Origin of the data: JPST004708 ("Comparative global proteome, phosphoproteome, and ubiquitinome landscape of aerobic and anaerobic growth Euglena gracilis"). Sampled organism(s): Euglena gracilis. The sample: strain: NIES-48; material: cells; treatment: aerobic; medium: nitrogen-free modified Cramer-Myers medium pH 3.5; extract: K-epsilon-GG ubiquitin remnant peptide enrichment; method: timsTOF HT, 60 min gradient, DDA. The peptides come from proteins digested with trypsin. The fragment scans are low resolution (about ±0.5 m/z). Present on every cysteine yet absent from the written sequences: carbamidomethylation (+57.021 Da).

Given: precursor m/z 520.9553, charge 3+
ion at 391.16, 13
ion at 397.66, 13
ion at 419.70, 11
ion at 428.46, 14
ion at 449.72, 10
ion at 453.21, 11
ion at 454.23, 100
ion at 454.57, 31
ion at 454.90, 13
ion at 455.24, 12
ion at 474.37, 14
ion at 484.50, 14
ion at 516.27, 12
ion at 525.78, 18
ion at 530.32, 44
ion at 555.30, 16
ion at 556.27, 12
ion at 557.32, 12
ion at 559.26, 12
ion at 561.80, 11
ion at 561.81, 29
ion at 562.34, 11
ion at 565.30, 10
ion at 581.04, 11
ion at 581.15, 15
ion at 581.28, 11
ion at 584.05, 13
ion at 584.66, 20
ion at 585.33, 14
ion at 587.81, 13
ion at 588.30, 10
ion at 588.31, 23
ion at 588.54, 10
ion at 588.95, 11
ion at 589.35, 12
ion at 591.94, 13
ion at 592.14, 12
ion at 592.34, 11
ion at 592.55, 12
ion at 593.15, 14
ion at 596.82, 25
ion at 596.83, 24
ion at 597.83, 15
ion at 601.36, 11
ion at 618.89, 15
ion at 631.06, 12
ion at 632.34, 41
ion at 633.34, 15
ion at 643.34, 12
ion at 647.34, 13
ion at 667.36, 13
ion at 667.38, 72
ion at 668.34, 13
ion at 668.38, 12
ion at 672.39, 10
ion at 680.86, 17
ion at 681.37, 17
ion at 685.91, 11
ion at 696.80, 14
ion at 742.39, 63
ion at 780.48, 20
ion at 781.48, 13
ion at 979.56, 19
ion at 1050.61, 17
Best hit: EAPAAAAAQIHK(gg)IR
Certainty: very high, 99%
Modified residues: a diglycine remnant of ubiquitin on K12
Calculated mass: 1559.8532 Da
Matched intensity: 36%
Bonds covered: 8 of 13
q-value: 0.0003
Fragment assignments: {"391.16": "b9²⁺", "454.23": "y12³⁺", "516.27": "b11²⁺", "525.78": "y8²⁺", "530.32": "y3", "596.82": "y10²⁺", "632.34": "y11²⁺", "667.38": "y4", "668.34": "y4 13C", "680.86": "y12²⁺", "780.48": "y5", "979.56": "y7", "1050.61": "y8"}